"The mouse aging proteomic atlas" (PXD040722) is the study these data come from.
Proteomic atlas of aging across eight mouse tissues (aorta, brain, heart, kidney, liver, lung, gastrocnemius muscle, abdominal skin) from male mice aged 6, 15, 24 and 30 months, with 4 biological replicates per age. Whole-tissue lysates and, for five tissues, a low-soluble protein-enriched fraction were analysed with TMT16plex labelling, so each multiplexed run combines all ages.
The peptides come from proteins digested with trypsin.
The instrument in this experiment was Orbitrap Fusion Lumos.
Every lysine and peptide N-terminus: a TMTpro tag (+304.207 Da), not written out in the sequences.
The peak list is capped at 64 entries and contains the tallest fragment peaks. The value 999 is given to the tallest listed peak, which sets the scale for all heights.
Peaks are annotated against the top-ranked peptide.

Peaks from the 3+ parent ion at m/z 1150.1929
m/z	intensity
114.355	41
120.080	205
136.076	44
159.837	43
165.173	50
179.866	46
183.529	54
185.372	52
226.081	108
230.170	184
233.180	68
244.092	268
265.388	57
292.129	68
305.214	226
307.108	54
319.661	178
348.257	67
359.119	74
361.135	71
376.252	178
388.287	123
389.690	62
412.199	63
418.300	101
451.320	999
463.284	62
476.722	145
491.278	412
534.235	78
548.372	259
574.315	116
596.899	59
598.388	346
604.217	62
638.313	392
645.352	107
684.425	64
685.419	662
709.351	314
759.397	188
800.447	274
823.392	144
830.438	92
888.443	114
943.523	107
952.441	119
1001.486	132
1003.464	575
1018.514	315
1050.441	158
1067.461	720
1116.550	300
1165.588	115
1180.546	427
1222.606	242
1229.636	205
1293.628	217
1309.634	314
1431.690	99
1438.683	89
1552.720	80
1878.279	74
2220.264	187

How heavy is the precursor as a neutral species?
Computed: 3447.557 Da. Method: (m/z − 1.00728) × 3.

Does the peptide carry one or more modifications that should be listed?
Yes. Reportable: oxidation on M3 and dioxidation on W21.

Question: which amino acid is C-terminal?
Lysine [K].

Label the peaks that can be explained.
451.320 y1 +K | 598.388 y2 +F | 685.419 y3 +S | 800.447 y4 +D | 1018.514 y5 +W[Dioxidation] | 1165.588 y6 +F | 1222.606 y7 +G | 1309.634 y8 +S | 1438.683 y9 +E | 376.252 b1 +A | 491.278 b2 +D | 638.313 b3 +M[Oxidation] | 709.351 b4 +A | 823.392 b5 +N | 952.441 b6 +E | 1067.461 b7 +D | 1180.546 b8 +L | 1293.628 b9 +L | 1552.720 b12 +SDG | 1001.486 y5-NH3 | 574.315 b3-CH4SO | 645.352 b4-CH4SO | 759.397 b5-CH4SO | 888.443 b6-CH4SO | 1003.464 b7-CH4SO | 1050.441 b7-NH3 | 1116.550 b8-CH4SO | 1229.636 b9-CH4SO | 1431.690 b11-CH4SO | 348.257 a1 | 463.284 a2 | 226.081 internal-NE-H2O | 244.092 internal-NE | 292.129 internal-SGF | 359.119 internal-NED | 361.135 internal-SDGT | 120.080 Imm-F | 305.214 tag ion

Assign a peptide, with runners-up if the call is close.
ADM[Oxidation]ANEDLLSDGTNENESGFW[Dioxidation]DSFK
Match probability: 90%

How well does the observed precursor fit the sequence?
By calculation the m/z is 1150.1921, which means an error of +0.7 ppm.

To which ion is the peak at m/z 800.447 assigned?
m/z 800.447, ion y4, the last 4 residues (DSFK), charge 1+.

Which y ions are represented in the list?
y1, y2, y3, y4, y5, y6, y7, y8 and y9.